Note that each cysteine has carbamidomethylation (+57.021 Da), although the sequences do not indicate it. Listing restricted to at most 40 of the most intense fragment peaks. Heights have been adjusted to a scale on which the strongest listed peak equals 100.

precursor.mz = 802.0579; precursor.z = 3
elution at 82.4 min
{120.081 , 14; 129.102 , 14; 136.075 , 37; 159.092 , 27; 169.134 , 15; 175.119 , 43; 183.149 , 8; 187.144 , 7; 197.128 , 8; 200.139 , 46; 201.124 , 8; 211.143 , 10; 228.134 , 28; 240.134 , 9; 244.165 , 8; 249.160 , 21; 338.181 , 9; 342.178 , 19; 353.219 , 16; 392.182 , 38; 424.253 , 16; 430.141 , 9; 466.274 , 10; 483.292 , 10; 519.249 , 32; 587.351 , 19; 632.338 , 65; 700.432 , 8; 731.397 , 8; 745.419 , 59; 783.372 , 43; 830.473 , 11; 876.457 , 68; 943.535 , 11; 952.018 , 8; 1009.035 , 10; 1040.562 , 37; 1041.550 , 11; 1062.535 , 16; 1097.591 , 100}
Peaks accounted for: y1 = 175.119, y4 = 519.249, y5 = 632.338, y6 = 745.419, y7 = 876.457, y8 = 1062.535, b2 = 228.134, b3 = 342.178, a2 = 200.139, imm W = 159.092
Match: NINICNLNTNGNWMIIQTDR [very likely, 90%]
Matched intensity: 43%
Bond coverage: 8 of 19
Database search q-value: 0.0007
Protein: D-3-phosphoglycerate dehydrogenase (725967, A0A7M7GMK2)
Protein positions: 482-501
Taxon: Apis mellifera
Order not fixed by the main ion series: N1-I2, I4-N12, Q17-D19

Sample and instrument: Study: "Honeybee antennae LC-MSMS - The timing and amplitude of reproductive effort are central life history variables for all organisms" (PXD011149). This sample is of Apis mellifera origin. Digestion of the proteins employed trypsin. The instrument was Q Exactive.